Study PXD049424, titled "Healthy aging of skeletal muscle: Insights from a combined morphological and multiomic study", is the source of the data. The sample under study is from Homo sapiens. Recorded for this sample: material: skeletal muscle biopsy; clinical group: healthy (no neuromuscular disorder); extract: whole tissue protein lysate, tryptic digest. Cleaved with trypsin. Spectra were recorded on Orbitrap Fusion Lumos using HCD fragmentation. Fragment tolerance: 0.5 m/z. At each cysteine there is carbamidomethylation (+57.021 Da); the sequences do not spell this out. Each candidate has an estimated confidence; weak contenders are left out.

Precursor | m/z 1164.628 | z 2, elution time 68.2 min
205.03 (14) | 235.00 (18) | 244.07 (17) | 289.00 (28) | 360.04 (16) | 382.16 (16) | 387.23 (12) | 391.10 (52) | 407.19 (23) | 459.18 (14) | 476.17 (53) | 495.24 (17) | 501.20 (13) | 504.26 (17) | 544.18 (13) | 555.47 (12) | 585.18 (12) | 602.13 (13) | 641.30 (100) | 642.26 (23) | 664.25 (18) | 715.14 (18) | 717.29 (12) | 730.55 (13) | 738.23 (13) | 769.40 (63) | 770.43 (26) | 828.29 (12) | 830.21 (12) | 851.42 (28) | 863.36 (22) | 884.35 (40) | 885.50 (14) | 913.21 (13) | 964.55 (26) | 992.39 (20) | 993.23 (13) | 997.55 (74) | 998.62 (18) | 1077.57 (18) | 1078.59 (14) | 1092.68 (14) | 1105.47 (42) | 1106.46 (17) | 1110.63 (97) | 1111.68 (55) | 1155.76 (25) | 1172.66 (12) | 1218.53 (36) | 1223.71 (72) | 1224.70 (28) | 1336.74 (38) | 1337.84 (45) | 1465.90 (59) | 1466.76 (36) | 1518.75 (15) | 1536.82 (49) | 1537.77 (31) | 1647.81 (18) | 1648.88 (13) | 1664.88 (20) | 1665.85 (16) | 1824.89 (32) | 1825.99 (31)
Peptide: FGADICQAELIIIDKPHFIK 0.99
Mods: only the fixed ones
Molecular formula: C108H170N26O29S
Share of listed intensity explained: 77%
Cleavages seen: 15 of 19
Peak labels:
407.19 y3
544.18 y4
641.30 y5
769.40 y6
884.35 y7
997.55 y8
1110.63 y9
1223.71 y10
1336.74 y11
1465.90 y12
1536.82 y13
1664.88 y14
1824.89 y15
913.21 y15++
205.03 b2
391.10 b4
504.26 b5
664.25 b6
863.36 b8
992.39 b9
1105.47 b10
1218.53 b11
1092.68 y9-H2O
1518.75 y13-H2O
1647.81 y14-NH3
476.17 a5
1155.76 prec-H2O++
642.26 y5 M+1
770.43 y6 M+1
885.50 y7 M+1
993.23 b9 M+1
998.62 y8 M+1
1106.46 b10 M+1
1111.68 y9 M+1
1224.70 y10 M+1
1466.76 y12 M+1
1537.77 y13 M+1
1648.88 y14-NH3 M+1
1665.85 y14 M+1
1825.99 y15 M+1